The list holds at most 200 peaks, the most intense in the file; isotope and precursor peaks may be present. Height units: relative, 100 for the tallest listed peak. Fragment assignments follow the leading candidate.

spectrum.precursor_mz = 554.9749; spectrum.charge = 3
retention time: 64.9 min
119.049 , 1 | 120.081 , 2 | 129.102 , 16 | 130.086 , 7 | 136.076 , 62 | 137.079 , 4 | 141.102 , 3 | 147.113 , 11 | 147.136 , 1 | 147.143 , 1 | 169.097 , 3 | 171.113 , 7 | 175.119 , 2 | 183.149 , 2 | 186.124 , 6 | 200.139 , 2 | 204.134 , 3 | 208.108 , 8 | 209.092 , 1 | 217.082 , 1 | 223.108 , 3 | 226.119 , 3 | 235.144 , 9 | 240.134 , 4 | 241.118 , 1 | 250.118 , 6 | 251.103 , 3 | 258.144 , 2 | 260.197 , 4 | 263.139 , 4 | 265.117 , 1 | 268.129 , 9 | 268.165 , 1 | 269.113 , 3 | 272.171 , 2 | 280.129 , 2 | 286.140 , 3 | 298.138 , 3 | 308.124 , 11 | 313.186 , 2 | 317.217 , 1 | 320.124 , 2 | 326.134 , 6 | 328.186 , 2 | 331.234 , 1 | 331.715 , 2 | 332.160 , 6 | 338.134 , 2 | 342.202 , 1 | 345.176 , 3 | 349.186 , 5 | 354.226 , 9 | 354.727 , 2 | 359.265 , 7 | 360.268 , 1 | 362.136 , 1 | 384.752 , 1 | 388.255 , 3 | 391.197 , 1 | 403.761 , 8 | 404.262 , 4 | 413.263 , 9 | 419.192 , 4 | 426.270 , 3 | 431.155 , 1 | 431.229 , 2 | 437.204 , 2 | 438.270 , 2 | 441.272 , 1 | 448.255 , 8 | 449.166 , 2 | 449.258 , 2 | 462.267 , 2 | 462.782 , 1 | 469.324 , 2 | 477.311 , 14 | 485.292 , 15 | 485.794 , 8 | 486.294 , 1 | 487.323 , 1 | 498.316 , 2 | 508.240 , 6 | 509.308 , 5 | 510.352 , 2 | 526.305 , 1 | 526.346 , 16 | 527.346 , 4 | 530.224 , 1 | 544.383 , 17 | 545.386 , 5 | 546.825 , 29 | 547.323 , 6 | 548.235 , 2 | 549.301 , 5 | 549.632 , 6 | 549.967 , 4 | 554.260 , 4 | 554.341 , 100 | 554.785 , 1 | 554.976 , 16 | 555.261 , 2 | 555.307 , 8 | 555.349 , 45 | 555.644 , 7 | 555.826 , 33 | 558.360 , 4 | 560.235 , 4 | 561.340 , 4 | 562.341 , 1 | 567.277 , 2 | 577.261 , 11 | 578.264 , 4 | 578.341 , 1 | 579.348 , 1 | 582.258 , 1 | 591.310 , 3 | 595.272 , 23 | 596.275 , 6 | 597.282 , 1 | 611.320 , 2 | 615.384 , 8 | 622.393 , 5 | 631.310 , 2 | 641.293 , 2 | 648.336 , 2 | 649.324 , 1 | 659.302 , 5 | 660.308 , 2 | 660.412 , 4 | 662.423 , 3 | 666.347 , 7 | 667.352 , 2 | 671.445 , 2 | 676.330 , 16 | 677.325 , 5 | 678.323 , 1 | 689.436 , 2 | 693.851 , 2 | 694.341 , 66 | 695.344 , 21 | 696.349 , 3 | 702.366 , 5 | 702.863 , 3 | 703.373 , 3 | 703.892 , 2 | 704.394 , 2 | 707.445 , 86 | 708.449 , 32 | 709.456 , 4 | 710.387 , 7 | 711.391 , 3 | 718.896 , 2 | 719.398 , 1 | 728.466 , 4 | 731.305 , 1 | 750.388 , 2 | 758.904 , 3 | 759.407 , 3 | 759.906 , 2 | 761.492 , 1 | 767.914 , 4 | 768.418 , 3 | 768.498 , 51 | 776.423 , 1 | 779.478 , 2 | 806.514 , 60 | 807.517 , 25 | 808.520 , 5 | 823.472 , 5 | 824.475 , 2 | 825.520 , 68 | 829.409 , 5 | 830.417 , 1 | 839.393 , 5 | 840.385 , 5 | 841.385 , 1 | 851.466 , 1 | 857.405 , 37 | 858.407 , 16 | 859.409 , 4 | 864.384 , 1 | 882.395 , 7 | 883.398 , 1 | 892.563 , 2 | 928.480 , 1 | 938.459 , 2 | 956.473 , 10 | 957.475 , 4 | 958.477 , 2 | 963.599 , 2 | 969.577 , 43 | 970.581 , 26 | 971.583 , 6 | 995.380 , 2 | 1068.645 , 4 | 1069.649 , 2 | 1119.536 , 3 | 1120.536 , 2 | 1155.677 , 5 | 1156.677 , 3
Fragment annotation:
m/z 147.113: y1 +K
m/z 260.197: y2 +L
m/z 359.265: y3 +V
m/z 544.383: y4 +K(+57.02)
m/z 707.445: y5 +Y
m/z 354.226: y5++
m/z 806.514: y6 +V
m/z 403.761: y6++
m/z 969.577: y7 +Y
m/z 485.292: y7++
m/z 1068.645: y8 +V
m/z 1155.677: y9 +S
m/z 578.341: y9++
m/z 767.914: y12++ +ESY
m/z 258.144: b2 +KE
m/z 345.176: b3 +S
m/z 508.240: b4 +Y
m/z 595.272: b5 +S
m/z 298.138: b5++
m/z 694.341: b6 +V
m/z 857.405: b7 +Y
m/z 956.473: b8 +V
m/z 1119.536: b9 +Y
m/z 702.366: b11++ +K(+57.02)V
m/z 758.904: b12++ +L
m/z 129.102: y1-H2O
m/z 130.086: y1-NH3
m/z 240.134: b2-H2O
m/z 241.118: b2-NH3
m/z 577.261: b5-H2O
m/z 676.330: b6-H2O
m/z 839.393: b7-H2O
m/z 840.385: b7-NH3
m/z 938.459: b8-H2O
m/z 693.851: b11-NH3++
m/z 750.388: b12-NH3++
m/z 567.277: a5
m/z 666.347: a6
m/z 829.409: a7
m/z 928.480: a8
m/z 549.301: precursor-NH3+++
m/z 554.976: precursor+++
m/z 217.082: int. ES
m/z 223.108: int. SY-CO
m/z 235.144: int. VY-CO
m/z 251.103: int. SY
m/z 263.139: int. VY
m/z 320.124: int. SYS-H2O
m/z 338.134: int. SYS
m/z 349.186: int. YK(+57.02)
m/z 437.204: int. SYSV
m/z 448.255: int. VYK(+57.02)
m/z 547.323: int. VYK(+57.02)V
m/z 561.340: int. YK(+57.02)VL
m/z 611.320: int. YVYK(+57.02)
m/z 136.076: imm(Y)
m/z 137.079: imm(Y) isotope
m/z 354.727: y5++ isotope
m/z 360.268: y3 isotope
m/z 404.262: y6++ isotope
m/z 449.258: int. VYK(+57.02) isotope
m/z 485.794: y7++ isotope
m/z 486.294: y7++ 2nd isotope
m/z 545.386: y4 isotope
m/z 549.632: precursor-NH3+++ isotope
m/z 549.967: precursor-NH3+++ 2nd isotope
m/z 555.307: precursor+++ isotope
m/z 555.644: precursor+++ 2nd isotope
m/z 562.341: int. YK(+57.02)VL isotope
m/z 578.264: b5-H2O isotope
m/z 596.275: b5 isotope
m/z 597.282: b5 2nd isotope
m/z 667.352: a6 isotope
m/z 695.344: b6 isotope
m/z 696.349: b6 2nd isotope
m/z 702.863: b11++ isotope
m/z 708.449: y5 isotope
m/z 709.456: y5 2nd isotope
m/z 759.407: b12++ isotope
m/z 759.906: b12++ 2nd isotope
m/z 768.418: y12++ isotope
m/z 807.517: y6 isotope
m/z 808.520: y6 2nd isotope
m/z 830.417: a7 isotope
m/z 841.385: b7-NH3 isotope
m/z 858.407: b7 isotope
m/z 859.409: b7 2nd isotope
m/z 957.475: b8 isotope
m/z 958.477: b8 2nd isotope
m/z 970.581: y7 isotope
m/z 971.583: y7 2nd isotope
m/z 1069.649: y8 isotope
m/z 1120.536: b9 isotope
m/z 1156.677: y9 isotope
Top hit: KESYSVYVYK(+57.02)VLK
Confidence: strong, 90%
PTMs: carbamidomethylation on K10 | Formula: C79H123N17O22 | Intensity explained: 58% | Observed mass: 1661.903 Da | Order not fixed by the main ion series: none

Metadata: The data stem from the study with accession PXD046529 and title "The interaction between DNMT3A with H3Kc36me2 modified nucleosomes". The biological source of the sample is Homo sapiens. Sample conditions: material: recombinant DNMT3A1 (1-427) in complex with H3Kc36me2 nucleosomes; treatment: EDC/sulfo-NHS cross-linking; extract: gel bands above DNMT3A1 1-427, tryptic digest. Proteins were cut into peptides with trypsin. Instrument | Orbitrap Fusion Lumos.